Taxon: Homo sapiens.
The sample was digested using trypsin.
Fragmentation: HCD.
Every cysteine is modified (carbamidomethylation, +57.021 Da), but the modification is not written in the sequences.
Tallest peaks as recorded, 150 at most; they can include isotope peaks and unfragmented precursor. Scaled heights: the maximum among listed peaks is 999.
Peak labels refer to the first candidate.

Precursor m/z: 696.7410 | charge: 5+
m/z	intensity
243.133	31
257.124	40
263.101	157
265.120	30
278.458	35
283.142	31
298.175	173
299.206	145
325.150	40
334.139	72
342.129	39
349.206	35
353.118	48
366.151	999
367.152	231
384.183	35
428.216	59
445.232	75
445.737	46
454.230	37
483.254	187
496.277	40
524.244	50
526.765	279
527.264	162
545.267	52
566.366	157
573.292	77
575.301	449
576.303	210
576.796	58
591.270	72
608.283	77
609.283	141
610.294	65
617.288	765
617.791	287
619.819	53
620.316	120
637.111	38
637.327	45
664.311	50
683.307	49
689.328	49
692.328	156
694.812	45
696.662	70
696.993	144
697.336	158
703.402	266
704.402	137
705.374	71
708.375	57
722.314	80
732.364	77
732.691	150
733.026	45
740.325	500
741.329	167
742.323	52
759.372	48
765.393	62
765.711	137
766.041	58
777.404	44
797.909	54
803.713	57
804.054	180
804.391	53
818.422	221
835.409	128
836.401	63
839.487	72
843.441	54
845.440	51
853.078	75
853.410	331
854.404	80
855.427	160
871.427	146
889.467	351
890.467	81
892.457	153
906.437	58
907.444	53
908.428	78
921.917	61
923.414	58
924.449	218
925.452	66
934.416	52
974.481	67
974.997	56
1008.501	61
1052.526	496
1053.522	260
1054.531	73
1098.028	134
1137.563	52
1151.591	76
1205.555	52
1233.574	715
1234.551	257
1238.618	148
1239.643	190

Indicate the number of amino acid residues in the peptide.
Number of residues: 30.

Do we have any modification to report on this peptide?
None.

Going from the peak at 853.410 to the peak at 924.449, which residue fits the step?
Gap 71.039: alanine (A), residue mass 71.037.

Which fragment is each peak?
740.325 [b6], 1052.526 [y9], 575.301 [y5], 889.467 [y8], 853.410 [b7], 526.765 [y9 2+], 703.402 [y6], 1053.522 [y9 M+1], 818.422 [y7], 924.449 [b8], 576.303 [y5 M+1], 741.329 [b6 M+1], 527.264 [y9 2+ M+1], 263.101 [FD internal], 1238.618 [y11], 609.283 [b5], 704.402 [y6 M+1], 1098.028 [y19 2+], 835.409 [b7-H2O], 890.467 [y8 M+1], 722.314 [b6-H2O], 732.364 [y19 3+], 1151.591 [y10], 445.232 [y8 2+], 1054.531 [y9 M+2], 334.139 [AFD internal], 591.270 [b15 3+], 974.481 [y17-H2O 2+], 925.452 [b8 M+1], 836.401 [b7-NH3], 765.393 [y20 3+], 428.216 [b4-H2O], 906.437 [b8-H2O], 803.713 [y21 3+], 974.997 [y17-NH3 2+], 797.909 [y14 2+], 907.444 [b8-H2O M+1], 619.819 [y11 2+], 1205.555 [b21-H2O 2+], 934.416 [b16-H2O 2+], 445.737 [y8 2+ M+1], 349.206 [y3]

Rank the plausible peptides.
DTKTYMLAFDVNDEKNWGLSVYADKPETTK (confidence 99%)